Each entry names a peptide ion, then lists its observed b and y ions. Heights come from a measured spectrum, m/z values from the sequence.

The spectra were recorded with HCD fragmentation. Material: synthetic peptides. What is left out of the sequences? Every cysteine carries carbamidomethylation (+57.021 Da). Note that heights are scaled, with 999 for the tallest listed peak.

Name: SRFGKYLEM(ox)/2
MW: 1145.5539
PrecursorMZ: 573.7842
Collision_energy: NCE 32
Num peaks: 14
166.053 999 y1
244.140 115 b2
295.096 168 y2
370.198 137 b6²⁺
391.209 30 b3
408.180 53 y3
426.740 240 b7²⁺
448.230 74 b4
491.261 216 b8²⁺
576.325 473 b5
739.389 388 b6
852.473 513 b7
903.428 73 y7
981.515 417 b8

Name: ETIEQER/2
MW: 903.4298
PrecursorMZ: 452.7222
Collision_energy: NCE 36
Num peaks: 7
175.119 445 y1
231.098 65 b2
304.162 181 y2
432.220 521 y3
561.263 999 y4
674.347 450 y5
775.394 55 y6

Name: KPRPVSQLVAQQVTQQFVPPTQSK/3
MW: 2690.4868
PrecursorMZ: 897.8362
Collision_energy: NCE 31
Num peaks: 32
147.113 37 y1
226.155 14 b2
234.145 25 y2
329.182 43 y6²⁺
362.203 25 y3
382.256 14 b3
397.238 20 b7²⁺
453.780 73 b8²⁺
463.251 19 y4
503.314 54 b9²⁺
538.832 36 b10²⁺
560.304 78 y5
602.862 65 b11²⁺
657.357 999 y6
666.891 95 b12²⁺
756.425 62 y7
766.949 30 b14²⁺
793.468 16 b7
830.978 33 b15²⁺
895.008 53 b16²⁺
903.493 41 y8
906.552 47 b8
968.542 52 b17²⁺
1005.620 72 b9
1018.076 60 b18²⁺
1031.552 19 y9
1076.657 58 b10
1159.611 24 y10
1204.716 44 b11
1260.658 40 y11
1332.775 26 b12
1431.843 25 b13

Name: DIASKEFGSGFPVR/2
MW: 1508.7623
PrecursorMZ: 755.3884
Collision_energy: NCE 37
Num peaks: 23
175.119 398 y1
229.118 840 b2
274.187 22 y2
300.155 367 b3
371.240 298 y3
387.187 104 b4
468.227 32 b9²⁺
515.282 11 b5
518.309 62 y4
562.298 117 y10²⁺
575.330 162 y5
605.814 74 y11²⁺
641.333 68 y12²⁺
644.325 131 b6
662.362 163 y6
697.875 31 y13²⁺
719.383 681 y7
791.393 16 b7
866.452 999 y8
995.495 950 y9
1123.589 227 y10
1210.621 243 y11
1281.659 144 y12

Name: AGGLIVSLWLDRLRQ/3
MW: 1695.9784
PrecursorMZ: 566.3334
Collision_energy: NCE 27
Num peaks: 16
129.066 54 b2
147.076 16 y1
186.087 82 b3
286.685 13 y4²⁺
299.171 191 b4
412.255 59 b5
493.780 27 y7²⁺
511.324 8 b6
550.322 37 y8²⁺
572.363 23 y4
593.838 327 y9²⁺
643.372 999 y10²⁺
699.914 976 y11²⁺
756.456 67 y12²⁺
784.967 246 y13²⁺
813.478 221 y14²⁺

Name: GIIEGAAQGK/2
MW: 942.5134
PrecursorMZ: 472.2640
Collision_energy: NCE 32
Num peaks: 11
147.113 373 y1
171.113 296 b2
204.134 155 y2
284.197 174 b3
332.193 166 y3
387.211 73 y8²⁺
403.230 149 y4
474.267 94 y5
531.289 999 y6
660.331 933 y7
773.415 462 y8

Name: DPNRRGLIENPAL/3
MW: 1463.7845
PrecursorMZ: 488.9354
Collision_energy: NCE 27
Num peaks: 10
132.102 47 y1
203.139 1 y2
300.192 12 y3
405.222 2 b7²⁺
414.235 1 y4
461.764 14 b8²⁺
526.286 107 b9²⁺
583.307 999 b10²⁺
631.834 7 b11²⁺
667.352 136 b12²⁺

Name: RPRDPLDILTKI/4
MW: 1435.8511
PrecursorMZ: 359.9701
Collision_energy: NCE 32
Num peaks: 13
132.102 24 y1
205.635 27 b3²⁺
237.668 15 y4²⁺
254.161 17 b2
260.197 134 y2
263.148 361 b4²⁺
311.675 129 b5²⁺
361.245 135 y3
368.217 74 b6²⁺
425.730 999 b7²⁺
474.329 60 y4
482.272 33 b8²⁺
525.289 24 b4

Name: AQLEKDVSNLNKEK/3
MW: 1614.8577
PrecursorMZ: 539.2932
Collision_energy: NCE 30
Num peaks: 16
147.113 580 y1
200.103 523 b2
276.155 153 y2
373.214 95 y6²⁺
518.293 183 y4
570.325 174 b5
587.825 218 y10²⁺
631.377 121 y5
652.346 282 y11²⁺
685.352 175 b6
708.888 999 y12²⁺
735.383 74 b13²⁺
745.420 104 y6
784.420 172 b7
832.452 196 y7
1046.548 90 y9

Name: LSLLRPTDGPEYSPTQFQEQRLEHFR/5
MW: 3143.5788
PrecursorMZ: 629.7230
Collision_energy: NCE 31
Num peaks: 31
175.119 153 y1
201.123 301 b2
314.207 36 b3
322.187 29 y2
459.246 82 y3
463.906 25 y10³⁺
477.274 72 b9²⁺
493.270 115 y7²⁺
525.801 42 b10²⁺
540.274 21 y12³⁺
557.791 130 y8²⁺
572.625 413 y13³⁺
583.393 71 b5
590.322 204 b11²⁺
601.636 76 y14³⁺
621.821 298 y9²⁺
671.854 95 b12²⁺
695.355 552 y10²⁺
701.373 90 y5
715.370 68 b13²⁺
731.355 59 y17³⁺
750.363 64 y18³⁺
759.384 510 y11²⁺
809.908 334 y12²⁺
815.412 98 b21³⁺
858.434 999 y13²⁺
896.520 59 b8
901.950 253 y14²⁺
953.541 113 b9
983.482 120 y15²⁺
1179.637 120 b11